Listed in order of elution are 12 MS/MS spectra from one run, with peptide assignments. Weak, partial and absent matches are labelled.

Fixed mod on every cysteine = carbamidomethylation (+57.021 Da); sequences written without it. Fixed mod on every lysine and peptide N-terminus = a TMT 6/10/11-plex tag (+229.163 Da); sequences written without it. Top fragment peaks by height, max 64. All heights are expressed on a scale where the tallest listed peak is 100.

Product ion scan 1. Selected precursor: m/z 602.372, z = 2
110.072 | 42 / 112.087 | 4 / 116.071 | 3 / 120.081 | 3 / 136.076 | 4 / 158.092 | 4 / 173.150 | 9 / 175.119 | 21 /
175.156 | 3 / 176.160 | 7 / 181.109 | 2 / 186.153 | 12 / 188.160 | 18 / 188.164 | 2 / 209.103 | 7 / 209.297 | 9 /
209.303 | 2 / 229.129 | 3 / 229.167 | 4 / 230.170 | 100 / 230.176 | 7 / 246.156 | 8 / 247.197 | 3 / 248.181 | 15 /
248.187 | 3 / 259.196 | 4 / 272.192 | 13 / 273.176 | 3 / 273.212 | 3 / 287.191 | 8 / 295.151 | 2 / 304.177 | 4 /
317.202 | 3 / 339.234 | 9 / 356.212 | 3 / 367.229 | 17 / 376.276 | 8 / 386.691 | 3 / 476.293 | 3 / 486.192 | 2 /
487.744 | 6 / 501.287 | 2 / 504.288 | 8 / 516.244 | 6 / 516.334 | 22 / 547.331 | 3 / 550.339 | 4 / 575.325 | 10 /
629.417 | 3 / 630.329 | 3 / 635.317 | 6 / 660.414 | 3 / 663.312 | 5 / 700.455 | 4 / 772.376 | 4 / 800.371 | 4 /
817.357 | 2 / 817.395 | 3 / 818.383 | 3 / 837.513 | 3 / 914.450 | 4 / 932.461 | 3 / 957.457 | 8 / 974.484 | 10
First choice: HHAIS[Dehydrated]AK (high, 90%)
Assignments: 110.072: imm(H), 230.170: intact tag, 339.234: a1+, 367.229: b1+, 376.276: y1+, 476.293: a2+, 504.288: b2+, 516.334: y3+, 547.331: a3+, 575.325: b3+, 629.417: y4+, 700.455: y5+, 837.513: y6+

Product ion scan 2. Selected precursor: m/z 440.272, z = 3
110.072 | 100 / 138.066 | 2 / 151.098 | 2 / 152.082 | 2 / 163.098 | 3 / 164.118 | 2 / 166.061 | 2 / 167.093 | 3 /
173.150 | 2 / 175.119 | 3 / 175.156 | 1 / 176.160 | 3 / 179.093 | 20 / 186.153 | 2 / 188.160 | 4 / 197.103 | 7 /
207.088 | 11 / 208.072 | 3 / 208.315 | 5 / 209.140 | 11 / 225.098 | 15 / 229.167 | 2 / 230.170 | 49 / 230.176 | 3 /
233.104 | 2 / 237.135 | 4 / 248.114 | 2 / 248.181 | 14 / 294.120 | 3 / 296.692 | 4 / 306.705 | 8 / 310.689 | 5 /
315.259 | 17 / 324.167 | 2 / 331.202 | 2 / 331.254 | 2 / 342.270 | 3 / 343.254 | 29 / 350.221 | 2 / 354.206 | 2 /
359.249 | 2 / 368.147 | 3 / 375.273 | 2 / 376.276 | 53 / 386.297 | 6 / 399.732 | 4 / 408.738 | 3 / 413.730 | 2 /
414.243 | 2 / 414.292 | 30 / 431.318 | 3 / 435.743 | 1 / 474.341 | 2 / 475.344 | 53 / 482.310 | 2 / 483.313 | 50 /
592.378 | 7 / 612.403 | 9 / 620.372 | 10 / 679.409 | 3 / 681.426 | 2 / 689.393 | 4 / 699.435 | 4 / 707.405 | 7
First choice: IAS[Dehydrated]HSHVK (high, 90%)
Assignments: 110.072: imm(H), 179.093: internal S[Dehydrated]H-CO, 197.103: internal HS-CO, 207.088: internal S[Dehydrated]H, 209.140: internal HV-CO, 225.098: internal HS, 230.170: intact tag, 237.135: internal HV, 294.120: internal S[Dehydrated]HS, 306.705: y3++, 310.689: b4++, 315.259: a1+, 324.167: internal SHV, 343.254: b1+, 350.221: y4++, 354.206: b5++, 359.249: y1-NH3+, 376.276: y1+, 386.297: a2+, 413.730: b6-H2O++, 414.292: b2+, 475.344: y2+, 483.313: b3+, 592.378: a4+, 612.403: y3+, 620.372: b4+, 679.409: a5+, 681.426: y4-H2O+, 689.393: b5-H2O+, 699.435: y4+, 707.405: b5+

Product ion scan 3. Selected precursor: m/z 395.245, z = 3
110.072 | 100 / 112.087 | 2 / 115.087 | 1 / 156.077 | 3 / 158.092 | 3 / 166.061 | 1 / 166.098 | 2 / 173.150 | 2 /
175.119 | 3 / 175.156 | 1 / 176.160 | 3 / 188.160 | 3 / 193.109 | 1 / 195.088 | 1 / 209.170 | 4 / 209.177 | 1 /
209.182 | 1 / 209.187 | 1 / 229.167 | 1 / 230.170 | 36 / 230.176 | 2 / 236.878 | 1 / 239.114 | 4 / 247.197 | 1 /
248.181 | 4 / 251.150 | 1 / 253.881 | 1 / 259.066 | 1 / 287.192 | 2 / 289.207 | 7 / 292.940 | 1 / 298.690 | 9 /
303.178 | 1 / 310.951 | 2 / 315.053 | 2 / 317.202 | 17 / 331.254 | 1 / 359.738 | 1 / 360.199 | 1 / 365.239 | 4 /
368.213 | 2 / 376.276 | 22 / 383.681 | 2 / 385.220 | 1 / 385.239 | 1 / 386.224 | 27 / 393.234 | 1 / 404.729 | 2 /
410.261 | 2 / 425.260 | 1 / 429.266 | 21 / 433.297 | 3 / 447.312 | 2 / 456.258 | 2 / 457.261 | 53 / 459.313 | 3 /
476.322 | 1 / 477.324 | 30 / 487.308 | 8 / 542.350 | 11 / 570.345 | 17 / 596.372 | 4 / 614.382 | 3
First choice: SS[Dehydrated]ALHTK (high, 85%)
Assignments: 110.072: imm(H), 230.170: intact tag, 239.114: internal HT, 251.150: internal LH, 289.207: a1+, 298.690: y3-H2O++, 317.202: b1+, 368.213: b2-H2O+, 376.276: y1+, 386.224: b2+, 404.729: b6++, 425.260: y6-H2O++, 429.266: a3+, 457.261: b3+, 459.313: y2-H2O+, 477.324: y2+, 542.350: a4+, 570.345: b4+, 596.372: y3-H2O+, 614.382: y3+

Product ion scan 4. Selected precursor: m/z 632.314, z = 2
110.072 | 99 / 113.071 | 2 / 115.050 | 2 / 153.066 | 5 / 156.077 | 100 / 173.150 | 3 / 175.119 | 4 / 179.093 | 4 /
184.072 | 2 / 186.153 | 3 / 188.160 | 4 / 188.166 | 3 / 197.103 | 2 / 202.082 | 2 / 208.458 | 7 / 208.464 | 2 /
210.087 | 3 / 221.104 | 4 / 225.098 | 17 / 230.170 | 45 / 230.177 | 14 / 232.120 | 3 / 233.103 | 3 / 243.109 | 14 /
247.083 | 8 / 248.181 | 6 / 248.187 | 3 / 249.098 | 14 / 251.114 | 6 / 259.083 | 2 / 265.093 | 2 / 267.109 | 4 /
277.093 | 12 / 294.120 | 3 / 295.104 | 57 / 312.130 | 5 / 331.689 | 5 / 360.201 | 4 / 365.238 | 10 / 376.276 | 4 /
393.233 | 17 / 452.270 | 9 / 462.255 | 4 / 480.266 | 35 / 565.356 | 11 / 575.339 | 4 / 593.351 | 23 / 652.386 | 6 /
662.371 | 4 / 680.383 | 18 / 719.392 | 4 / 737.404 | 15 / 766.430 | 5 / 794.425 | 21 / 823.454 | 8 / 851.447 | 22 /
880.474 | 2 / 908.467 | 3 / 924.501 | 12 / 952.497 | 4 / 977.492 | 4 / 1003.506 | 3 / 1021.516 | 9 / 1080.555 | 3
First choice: YSLSGGGTS[Dehydrated]SH (high, 90%)
Assignments: 110.072: imm(H), 115.050: internal GG, 156.077: y1+, 184.072: internal SGG-H2O, 202.082: internal SGG, 225.098: y2-H2O+, 230.170: intact tag, 243.109: y2+, 294.120: y3-H2O+, 312.130: y3+, 365.238: a1+, 393.233: b1+, 452.270: a2+, 462.255: b2-H2O+, 480.266: b2+, 565.356: a3+, 575.339: b3-H2O+, 593.351: b3+, 652.386: a4+, 662.371: b4-H2O+, 680.383: b4+, 719.392: b5-H2O+, 737.404: b5+, 766.430: a6+, 794.425: b6+, 823.454: a7+, 851.447: b7+, 924.501: a8+, 952.497: b8+, 1003.506: b9-H2O+, 1021.516: b9+

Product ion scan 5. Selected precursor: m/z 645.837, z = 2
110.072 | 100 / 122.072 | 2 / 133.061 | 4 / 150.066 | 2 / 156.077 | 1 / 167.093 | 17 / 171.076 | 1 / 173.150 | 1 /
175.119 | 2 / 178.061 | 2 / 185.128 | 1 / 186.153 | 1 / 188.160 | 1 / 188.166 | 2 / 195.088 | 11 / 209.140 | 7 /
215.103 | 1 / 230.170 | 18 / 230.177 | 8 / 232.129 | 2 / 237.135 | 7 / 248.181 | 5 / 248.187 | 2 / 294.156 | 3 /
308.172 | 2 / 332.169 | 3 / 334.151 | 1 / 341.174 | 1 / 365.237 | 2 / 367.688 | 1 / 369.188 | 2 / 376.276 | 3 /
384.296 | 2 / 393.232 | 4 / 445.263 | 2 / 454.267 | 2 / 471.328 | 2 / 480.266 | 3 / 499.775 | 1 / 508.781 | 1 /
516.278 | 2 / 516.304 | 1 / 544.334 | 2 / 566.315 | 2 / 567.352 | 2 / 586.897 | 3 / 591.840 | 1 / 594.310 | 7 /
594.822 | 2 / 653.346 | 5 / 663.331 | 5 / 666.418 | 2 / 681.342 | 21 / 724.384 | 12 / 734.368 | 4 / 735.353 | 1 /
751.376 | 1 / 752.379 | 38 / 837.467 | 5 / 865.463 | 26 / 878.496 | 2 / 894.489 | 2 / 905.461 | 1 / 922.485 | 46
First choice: YSNSALGHVN (very high, 99%)
Assignments: 110.072: imm(H), 133.061: y1+, 167.093: internal GH-CO, 185.128: internal AL, 195.088: internal GH, 209.140: internal HV-CO, 215.103: y2-NH3+, 230.170: intact tag, 232.129: y2+, 237.135: internal HV, 294.156: internal GHV, 308.172: internal LGH, 365.237: a1+, 369.188: y3+, 393.232: b1+, 480.266: b2+, 566.315: a3+, 594.310: b3+, 653.346: a4+, 663.331: b4-H2O+, 681.342: b4+, 724.384: a5+, 734.368: b5-H2O+, 735.353: b5-NH3+, 752.379: b5+, 837.467: a6+, 865.463: b6+, 894.489: a7+, 905.461: b7-NH3+, 922.485: b7+

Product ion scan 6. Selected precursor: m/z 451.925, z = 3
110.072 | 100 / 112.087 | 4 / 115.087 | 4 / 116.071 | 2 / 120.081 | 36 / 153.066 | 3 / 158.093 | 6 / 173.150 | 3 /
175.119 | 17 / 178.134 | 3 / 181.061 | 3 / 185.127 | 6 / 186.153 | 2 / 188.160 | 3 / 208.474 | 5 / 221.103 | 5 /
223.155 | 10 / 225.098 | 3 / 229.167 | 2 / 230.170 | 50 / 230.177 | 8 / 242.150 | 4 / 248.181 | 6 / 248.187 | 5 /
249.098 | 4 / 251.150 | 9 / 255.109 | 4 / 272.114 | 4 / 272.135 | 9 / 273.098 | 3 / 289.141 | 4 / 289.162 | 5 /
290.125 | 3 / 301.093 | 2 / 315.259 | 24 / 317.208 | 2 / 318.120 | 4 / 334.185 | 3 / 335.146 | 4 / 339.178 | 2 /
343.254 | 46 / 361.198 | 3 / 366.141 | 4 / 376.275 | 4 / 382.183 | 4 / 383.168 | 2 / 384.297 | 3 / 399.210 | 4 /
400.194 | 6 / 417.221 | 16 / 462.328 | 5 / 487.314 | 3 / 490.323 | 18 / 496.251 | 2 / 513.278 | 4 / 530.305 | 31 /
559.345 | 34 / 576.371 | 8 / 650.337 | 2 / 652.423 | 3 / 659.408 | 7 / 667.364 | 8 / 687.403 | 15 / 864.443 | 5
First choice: IFS[Dehydrated]QHLQNR (high, 90%)
Assignments: 110.072: imm(H), 112.087: imm(R-NH3), 120.081: imm(F), 158.093: y1-NH3+, 175.119: y1+, 223.155: internal HL-CO, 230.170: intact tag, 242.150: internal LQ, 251.150: internal HL, 272.135: y2-NH3+, 289.162: y2+, 315.259: a1+, 334.185: y5++, 335.146: internal S[Dehydrated]QH, 343.254: b1+, 399.210: y3-H2O+, 400.194: y3-NH3+, 417.221: y3+, 462.328: a2+, 490.323: b2+, 513.278: y4-NH3+, 530.305: y4+, 559.345: b3+, 650.337: y5-NH3+, 659.408: a4+, 667.364: y5+, 687.403: b4+, 864.443: y7+

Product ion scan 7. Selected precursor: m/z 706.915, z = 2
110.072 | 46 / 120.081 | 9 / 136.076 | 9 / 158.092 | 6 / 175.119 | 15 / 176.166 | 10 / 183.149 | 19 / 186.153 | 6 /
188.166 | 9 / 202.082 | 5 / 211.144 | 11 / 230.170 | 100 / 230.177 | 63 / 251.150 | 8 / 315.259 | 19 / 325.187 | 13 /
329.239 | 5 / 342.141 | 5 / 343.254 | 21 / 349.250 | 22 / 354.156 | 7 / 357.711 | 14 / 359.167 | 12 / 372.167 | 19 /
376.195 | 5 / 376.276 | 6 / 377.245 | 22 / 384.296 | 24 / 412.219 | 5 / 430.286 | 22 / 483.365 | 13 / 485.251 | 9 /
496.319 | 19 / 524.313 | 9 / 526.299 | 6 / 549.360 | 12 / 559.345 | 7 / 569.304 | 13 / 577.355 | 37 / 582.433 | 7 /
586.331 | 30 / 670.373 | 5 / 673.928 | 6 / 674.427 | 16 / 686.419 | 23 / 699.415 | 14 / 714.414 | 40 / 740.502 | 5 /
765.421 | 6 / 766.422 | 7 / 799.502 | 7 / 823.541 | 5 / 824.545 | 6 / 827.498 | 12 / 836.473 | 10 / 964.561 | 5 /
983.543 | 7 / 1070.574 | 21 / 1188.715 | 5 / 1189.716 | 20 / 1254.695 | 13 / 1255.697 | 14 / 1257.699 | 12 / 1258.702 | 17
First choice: ISFHLPINSR (very high, 99%)
Assignments: 110.072: imm(H), 120.081: imm(F), 158.092: y1-NH3+, 175.119: y1+, 230.170: intact tag, 315.259: a1+, 325.187: internal PIN, 343.254: b1+, 354.156: internal SFH-H2O, 359.167: y3-NH3+, 372.167: internal SFH, 376.195: y3+, 412.219: internal PINS, 430.286: b2+, 485.251: internal SFHL, 549.360: a3+, 559.345: b3-H2O+, 569.304: y5-NH3+, 577.355: b3+, 586.331: y5+, 686.419: a4+, 699.415: y6+, 714.414: b4+, 799.502: a5+, 827.498: b5+, 836.473: y7+, 983.543: y8+, 1070.574: y9+

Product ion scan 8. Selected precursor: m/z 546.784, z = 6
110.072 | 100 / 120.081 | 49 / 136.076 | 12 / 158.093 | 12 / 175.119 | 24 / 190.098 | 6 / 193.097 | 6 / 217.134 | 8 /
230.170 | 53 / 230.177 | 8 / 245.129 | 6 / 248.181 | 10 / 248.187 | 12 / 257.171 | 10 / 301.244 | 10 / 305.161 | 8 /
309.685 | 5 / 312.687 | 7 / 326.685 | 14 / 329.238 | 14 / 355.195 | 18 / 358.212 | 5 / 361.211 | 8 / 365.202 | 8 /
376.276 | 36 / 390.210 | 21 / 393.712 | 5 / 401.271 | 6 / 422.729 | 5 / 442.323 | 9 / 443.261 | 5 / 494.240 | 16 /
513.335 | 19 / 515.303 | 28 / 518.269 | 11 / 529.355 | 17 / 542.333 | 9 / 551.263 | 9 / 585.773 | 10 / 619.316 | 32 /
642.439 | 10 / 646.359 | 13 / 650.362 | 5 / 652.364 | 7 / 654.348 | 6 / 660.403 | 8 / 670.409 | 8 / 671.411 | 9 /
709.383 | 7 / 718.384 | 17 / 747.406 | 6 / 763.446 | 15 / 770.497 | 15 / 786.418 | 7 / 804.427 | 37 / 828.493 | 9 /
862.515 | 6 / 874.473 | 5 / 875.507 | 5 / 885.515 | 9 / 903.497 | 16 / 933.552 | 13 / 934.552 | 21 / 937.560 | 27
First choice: LGDHGYDNSLPSMHPFLAAHGPAFHK at M+1 (high, 90%)
Assignments: 110.072: imm(H), 120.081: imm(F), 136.076: imm(Y), 217.134: internal PF-CO, 230.170: intact tag, 245.129: internal PF, 257.171: y2++, 326.685: b4++, 355.195: b5++, 358.212: internal PFL, 376.276: y1+, 443.261: y6++, 494.240: b7++, 513.335: y2+, 515.303: b3+, 551.263: b8++, 585.773: b9-H2O++, 652.364: b4+, 660.403: y3+, 709.383: b5+, 828.493: y5+, 885.515: y6+

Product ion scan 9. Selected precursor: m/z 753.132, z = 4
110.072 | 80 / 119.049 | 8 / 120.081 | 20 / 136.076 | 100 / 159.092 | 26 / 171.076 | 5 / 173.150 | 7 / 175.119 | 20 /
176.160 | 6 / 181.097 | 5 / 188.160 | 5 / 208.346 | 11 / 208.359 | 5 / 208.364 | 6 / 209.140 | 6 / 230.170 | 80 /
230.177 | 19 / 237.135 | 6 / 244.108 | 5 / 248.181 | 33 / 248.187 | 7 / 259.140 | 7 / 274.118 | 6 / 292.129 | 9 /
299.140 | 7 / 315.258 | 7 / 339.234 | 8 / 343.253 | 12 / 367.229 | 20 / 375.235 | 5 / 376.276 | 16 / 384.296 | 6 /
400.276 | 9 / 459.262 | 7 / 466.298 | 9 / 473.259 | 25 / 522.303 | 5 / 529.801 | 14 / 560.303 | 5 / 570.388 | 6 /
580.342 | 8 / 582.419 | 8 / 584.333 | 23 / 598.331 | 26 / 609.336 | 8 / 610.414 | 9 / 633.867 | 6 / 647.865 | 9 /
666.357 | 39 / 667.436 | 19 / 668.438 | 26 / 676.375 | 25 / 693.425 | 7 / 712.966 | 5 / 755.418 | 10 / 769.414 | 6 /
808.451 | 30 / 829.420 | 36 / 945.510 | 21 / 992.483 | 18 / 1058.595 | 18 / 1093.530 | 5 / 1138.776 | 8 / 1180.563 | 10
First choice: HVNIDHLHVGWYQSTYYGSFVTR at M+1 (very high, 99%)
Assignments: 110.072: imm(H), 120.081: imm(F), 136.076: imm(Y), 159.092: imm(W), 175.119: y1+, 209.140: internal HV-CO, 230.170: intact tag, 237.135: internal HV, 244.108: internal GW, 259.140: y2-NH3+, 292.129: internal YQ, 339.234: a1+, 367.229: b1+, 375.235: y3+, 466.298: b2+, 473.259: b6++, 522.303: y4+, 529.801: b7++, 580.342: b3+, 598.331: b8++, 609.336: y5+, 647.865: b9++, 666.357: y6+, 676.375: b10++, 693.425: b4+, 769.414: b11++, 808.451: b5+, 829.420: y7+, 945.510: b6+, 992.483: y8+, 1058.595: b7+, 1093.530: y9+, 1180.563: y10+

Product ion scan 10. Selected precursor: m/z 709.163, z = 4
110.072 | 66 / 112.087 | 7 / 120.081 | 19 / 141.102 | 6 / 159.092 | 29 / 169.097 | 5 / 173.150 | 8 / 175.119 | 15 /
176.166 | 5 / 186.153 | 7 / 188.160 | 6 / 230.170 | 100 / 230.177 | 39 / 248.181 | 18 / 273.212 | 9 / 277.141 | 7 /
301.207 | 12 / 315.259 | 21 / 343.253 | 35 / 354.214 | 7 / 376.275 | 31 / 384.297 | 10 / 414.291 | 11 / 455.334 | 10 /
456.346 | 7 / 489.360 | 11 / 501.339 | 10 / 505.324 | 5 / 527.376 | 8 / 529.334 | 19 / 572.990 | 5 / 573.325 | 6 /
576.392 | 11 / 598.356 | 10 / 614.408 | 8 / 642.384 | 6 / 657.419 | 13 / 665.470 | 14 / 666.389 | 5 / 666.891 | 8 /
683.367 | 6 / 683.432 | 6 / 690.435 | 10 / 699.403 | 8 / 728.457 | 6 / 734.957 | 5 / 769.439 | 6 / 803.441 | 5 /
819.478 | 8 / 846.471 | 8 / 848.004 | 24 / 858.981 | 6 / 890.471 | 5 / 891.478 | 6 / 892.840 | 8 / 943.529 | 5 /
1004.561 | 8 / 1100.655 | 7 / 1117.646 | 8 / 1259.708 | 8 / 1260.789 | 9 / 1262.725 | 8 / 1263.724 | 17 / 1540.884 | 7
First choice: LWS[Dehydrated]TFHRPELVRPALENSLK (moderate, 80%) or LWST[Dehydrated]FHRPELVRPALENSLK (very low, 10%)
The fragments leave the site open.
Assignments, taking the likeliest candidate: 110.072: imm(H), 112.087: imm(R-NH3), 120.081: imm(F), 141.102: internal PA-CO, 159.092: imm(W), 169.097: internal PA, 230.170: intact tag, 315.259: a1+, 343.253: b1+, 376.275: y1+, 489.360: y2+, 501.339: a2+, 529.334: b2+, 576.392: y3+, 598.356: b3+, 683.367: b9++, 690.435: y4+, 699.403: b4+, 734.957: y11++, 819.478: y5+, 846.471: b5+, 848.004: y13++, 858.981: b12-NH3++, 1100.655: y8+

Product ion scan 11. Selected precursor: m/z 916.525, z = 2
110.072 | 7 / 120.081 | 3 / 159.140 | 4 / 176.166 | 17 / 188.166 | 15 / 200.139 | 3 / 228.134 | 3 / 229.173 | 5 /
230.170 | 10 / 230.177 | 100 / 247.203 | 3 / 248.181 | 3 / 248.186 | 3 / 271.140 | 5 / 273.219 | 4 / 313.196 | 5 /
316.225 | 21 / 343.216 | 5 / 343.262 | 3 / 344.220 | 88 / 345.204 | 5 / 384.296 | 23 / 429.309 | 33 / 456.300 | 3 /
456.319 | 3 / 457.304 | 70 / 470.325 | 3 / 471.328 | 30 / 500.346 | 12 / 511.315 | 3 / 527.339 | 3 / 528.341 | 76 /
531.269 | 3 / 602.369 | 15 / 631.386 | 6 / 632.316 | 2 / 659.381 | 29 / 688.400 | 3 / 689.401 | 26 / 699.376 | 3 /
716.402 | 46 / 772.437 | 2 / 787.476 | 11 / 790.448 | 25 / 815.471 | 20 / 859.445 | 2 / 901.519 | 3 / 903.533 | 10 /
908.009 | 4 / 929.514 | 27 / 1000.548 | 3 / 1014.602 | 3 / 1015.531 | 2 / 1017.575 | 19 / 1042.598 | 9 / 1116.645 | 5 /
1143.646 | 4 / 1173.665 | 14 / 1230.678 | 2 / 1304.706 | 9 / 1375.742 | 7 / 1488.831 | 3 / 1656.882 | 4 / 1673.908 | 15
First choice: no reliable match

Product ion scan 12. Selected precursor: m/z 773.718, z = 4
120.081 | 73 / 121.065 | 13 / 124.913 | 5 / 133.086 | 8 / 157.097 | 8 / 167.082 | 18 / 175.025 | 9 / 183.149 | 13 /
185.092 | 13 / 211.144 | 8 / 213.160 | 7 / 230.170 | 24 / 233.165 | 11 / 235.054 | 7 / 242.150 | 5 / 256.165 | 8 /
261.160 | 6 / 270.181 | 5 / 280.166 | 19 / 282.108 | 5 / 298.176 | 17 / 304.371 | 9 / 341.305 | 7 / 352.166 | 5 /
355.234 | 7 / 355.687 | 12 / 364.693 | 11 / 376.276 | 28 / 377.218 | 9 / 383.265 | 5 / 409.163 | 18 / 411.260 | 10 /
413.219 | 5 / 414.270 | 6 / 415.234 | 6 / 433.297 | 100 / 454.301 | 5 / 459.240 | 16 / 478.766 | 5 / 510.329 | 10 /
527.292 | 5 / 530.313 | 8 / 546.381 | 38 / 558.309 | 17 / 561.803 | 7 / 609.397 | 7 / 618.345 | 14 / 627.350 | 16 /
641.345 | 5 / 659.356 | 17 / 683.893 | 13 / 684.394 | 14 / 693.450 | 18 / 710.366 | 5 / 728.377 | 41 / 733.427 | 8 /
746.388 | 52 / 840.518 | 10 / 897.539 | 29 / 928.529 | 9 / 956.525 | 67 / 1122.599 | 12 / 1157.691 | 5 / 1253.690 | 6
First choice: DNVTSPLPSLLVVIAAIFIGFFLGK at M+2 (very high, 99%)
Assignments: 120.081: imm(F), 157.097: internal SP-CO, 167.082: internal SP-H2O, 183.149: internal PL-CO, 185.092: internal SP, 211.144: internal PL, 213.160: internal LV, 230.170: intact tag, 233.165: internal IF-CO, 256.165: internal IAA, 261.160: internal IF, 280.166: internal SPL-H2O, 298.176: internal SPL, 352.166: internal GFF, 355.234: internal VIAA, 376.276: y1+, 383.265: internal VVIA, 411.260: internal LPSL, 433.297: y2+, 459.240: b2+, 510.329: internal PSLLV, 530.313: a3+, 546.381: y3+, 558.309: b3+, 609.397: internal PSLLVV, 641.345: b4-H2O+, 659.356: b4+, 693.450: y4+, 728.377: b5-H2O+, 746.388: b5+, 840.518: y5+, 897.539: y6+, 928.529: a7+, 956.525: b7+, 1122.599: b9-H2O+, 1157.691: y8+, 1253.690: b10+

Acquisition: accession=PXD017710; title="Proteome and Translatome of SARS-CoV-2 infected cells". Species of origin: Homo sapiens. Sample conditions: run type: fraction series; material: cells; fraction: 8. The proteins had been digested by trypsin. Peptides were fragmented with HCD and the spectra were recorded on Q Exactive HF.